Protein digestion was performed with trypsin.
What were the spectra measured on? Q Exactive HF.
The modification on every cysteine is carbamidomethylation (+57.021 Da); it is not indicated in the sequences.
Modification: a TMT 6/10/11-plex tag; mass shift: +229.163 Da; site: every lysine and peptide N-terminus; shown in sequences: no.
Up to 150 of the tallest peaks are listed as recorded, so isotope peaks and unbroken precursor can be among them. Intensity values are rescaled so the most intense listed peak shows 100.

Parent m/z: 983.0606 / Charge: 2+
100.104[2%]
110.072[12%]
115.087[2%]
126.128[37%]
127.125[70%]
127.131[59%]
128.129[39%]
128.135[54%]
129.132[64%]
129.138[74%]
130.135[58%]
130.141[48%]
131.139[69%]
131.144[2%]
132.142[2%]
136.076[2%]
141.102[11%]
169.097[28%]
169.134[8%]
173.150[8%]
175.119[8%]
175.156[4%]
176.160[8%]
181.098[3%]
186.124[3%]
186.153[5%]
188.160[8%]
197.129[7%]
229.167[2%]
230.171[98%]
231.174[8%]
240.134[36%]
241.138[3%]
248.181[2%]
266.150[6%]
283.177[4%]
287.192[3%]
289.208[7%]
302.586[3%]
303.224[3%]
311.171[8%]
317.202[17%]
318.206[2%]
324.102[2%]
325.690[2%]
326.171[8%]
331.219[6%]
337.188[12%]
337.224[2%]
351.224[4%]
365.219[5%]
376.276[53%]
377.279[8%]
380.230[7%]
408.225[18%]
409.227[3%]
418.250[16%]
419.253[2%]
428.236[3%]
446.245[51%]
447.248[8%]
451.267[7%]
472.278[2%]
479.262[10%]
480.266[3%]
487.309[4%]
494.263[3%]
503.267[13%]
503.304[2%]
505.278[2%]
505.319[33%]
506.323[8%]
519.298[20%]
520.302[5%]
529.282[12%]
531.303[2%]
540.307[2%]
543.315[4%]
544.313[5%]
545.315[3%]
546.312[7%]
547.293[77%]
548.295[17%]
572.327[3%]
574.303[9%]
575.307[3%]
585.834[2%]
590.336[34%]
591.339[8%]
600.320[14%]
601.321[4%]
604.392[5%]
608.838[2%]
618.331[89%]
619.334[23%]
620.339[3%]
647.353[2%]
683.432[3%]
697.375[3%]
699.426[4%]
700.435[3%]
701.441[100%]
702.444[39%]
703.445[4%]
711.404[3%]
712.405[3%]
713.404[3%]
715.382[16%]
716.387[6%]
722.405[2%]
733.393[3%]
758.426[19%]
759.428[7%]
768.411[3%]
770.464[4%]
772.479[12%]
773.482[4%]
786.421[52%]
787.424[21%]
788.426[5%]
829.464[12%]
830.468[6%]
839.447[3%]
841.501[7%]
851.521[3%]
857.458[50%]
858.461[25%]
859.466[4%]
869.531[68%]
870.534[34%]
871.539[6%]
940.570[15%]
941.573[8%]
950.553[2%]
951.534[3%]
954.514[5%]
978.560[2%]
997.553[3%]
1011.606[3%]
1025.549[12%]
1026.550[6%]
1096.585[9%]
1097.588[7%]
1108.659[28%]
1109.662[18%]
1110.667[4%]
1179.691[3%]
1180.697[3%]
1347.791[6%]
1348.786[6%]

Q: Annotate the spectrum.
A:
* 376.276 = y1
* 505.319 = y2
* 604.392 = y3
* 701.441 = y4
* 772.479 = y5
* 869.531 = y6
* 940.570 = y7
* 1011.606 = y8
* 1108.659 = y9
* 1179.691 = y10
* 1347.791 = y12
* 317.202 = b1
* 446.245 = b2
* 547.293 = b3
* 618.331 = b4
* 715.382 = b5
* 786.421 = b6
* 857.458 = b7
* 954.514 = b8
* 1025.549 = b9
* 1096.585 = b10
* 487.309 = y2-H2O
* 683.432 = y4-H2O
* 851.521 = y6-H2O
* 428.236 = b2-H2O
* 529.282 = b3-H2O
* 600.320 = b4-H2O
* 697.375 = b5-H2O
* 768.411 = b6-H2O
* 839.447 = b7-H2O
* 289.208 = a1
* 418.250 = a2
* 519.298 = a3
* 590.336 = a4
* 758.426 = a6
* 829.464 = a7
* 997.553 = a9
* 141.102 = internal AP-CO
* 169.097 = internal AP
* 169.134 = internal PV-CO
* 197.129 = internal PV
* 240.134 = internal APA
* 266.150 = internal PAP
* 311.171 = internal APAA
* 326.171 = internal PVE
* 337.188 = internal PAAP
* 365.219 = internal PAPV
* 408.225 = internal PAAPA
* 479.262 = internal PAAPAA
* 494.263 = internal PAPVE
* 505.278 = internal PAAPAP
* 230.171 = intact tag
* 126.128 = tag reporter
* 127.125 = tag reporter
* 127.131 = tag reporter
* 128.129 = tag reporter
* 128.135 = tag reporter
* 129.132 = tag reporter
* 129.138 = tag reporter
* 130.135 = tag reporter
* 130.141 = tag reporter
* 131.139 = tag reporter
* 131.144 = tag reporter
* 132.142 = tag reporter iso1
* 231.174 = intact tag iso1
* 241.138 = internal APA iso1
* 318.206 = b1 iso1
* 377.279 = y1 iso1
* 409.227 = internal PAAPA iso1
* 419.253 = a2 iso1
* 447.248 = b2 iso1
* 480.266 = internal PAAPAA iso1
* 506.323 = y2 iso1
* 520.302 = a3 iso1
* 548.295 = b3 iso1
* 591.339 = a4 iso1
* 601.321 = b4-H2O iso1
* 619.334 = b4 iso1
* 620.339 = b4 iso2
* 702.444 = y4 iso1
* 703.445 = y4 iso2
* 716.387 = b5 iso1
* 759.428 = a6 iso1
* 773.482 = y5 iso1
* 787.424 = b6 iso1
* 788.426 = b6 iso2
* 830.468 = a7 iso1
* 858.461 = b7 iso1
* 859.466 = b7 iso2
* 870.534 = y6 iso1
* 871.539 = y6 iso2
* 941.573 = y7 iso1
* 1026.550 = b9 iso1
* 1097.588 = b10 iso1
* 1109.662 = y9 iso1
* 1110.667 = y9 iso2
* 1180.697 = y10 iso1
* 1348.786 = y12 iso1

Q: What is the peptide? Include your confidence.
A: SETAPAAPAAPAPVEK
Confidence in the match: near certain
Other contenders: none